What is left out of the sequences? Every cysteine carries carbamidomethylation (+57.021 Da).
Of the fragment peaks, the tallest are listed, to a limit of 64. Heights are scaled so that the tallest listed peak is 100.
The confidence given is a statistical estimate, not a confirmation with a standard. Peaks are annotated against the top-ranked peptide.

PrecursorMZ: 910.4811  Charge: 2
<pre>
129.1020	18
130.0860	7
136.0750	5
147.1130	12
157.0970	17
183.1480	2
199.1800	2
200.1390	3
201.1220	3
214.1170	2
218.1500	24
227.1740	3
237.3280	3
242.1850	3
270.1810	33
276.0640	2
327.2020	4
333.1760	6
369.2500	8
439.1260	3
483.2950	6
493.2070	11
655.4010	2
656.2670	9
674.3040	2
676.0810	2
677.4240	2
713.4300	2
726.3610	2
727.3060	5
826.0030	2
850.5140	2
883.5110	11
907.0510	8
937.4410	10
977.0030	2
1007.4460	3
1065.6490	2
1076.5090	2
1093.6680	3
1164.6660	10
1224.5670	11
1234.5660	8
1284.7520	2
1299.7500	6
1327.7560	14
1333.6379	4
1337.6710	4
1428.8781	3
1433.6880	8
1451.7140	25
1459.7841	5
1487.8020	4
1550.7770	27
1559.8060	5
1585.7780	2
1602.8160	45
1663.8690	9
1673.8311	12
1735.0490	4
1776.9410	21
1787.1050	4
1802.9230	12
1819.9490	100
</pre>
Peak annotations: 147.11 [y1 +K] | 218.15 [y2 +A] | 333.18 [y3 +D] | 493.21 [y4 +C] | 656.27 [y5 +Y] | 727.31 [y6 +A] | 937.44 [y8 +PL] | 1337.67 [y11 +LMR] | 1451.71 [y12 +N] | 726.36 [y12^2+] | 1550.78 [y13 +V] | 1663.87 [y14 +I] | 157.10 [b1 +(+43.01)-L] | 270.18 [b2 +I] | 369.25 [b3 +V] | 483.30 [b4 +N] | 883.51 [b7 +LMR] | 1327.76 [b11] | 1487.80 [b12 +C] | 1602.82 [b13 +D] | 130.09 [y1-NH3] | 200.14 [y2-H2O] | 201.12 [y2-NH3] | 1076.51 [y9-NH3] | 1585.78 [b13-NH3] | 129.10 [a1] | 242.19 [a2] | 1459.78 [a12] | 1819.95 [precursor] | 214.12 [int. VN] | 276.06 [int. CD] | 327.20 [int. IVN] | 439.13 [int. YCD] | 136.08 [imm. Y]
Suggested sequence: (+43.01)-LIVNLMRPLAYCDAK [90%]
Modifications: carbamylation on the N-terminus; Molecular formula: C80H134N22O22S2; Monoisotopic mass: 1818.9484 Da; Measured neutral mass: 1818.948 Da; Residues the ladder does not order: L5-R7, P8-L9

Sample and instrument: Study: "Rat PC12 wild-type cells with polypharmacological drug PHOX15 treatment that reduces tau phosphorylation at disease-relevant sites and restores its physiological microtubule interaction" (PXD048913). Source organism: Rattus norvegicus. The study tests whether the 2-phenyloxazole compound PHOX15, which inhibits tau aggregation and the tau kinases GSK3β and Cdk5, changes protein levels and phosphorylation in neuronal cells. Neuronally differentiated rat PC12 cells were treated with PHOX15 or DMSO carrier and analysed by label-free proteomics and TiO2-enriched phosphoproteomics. Protein cleavage by trypsin. Data acquired on Q Exactive.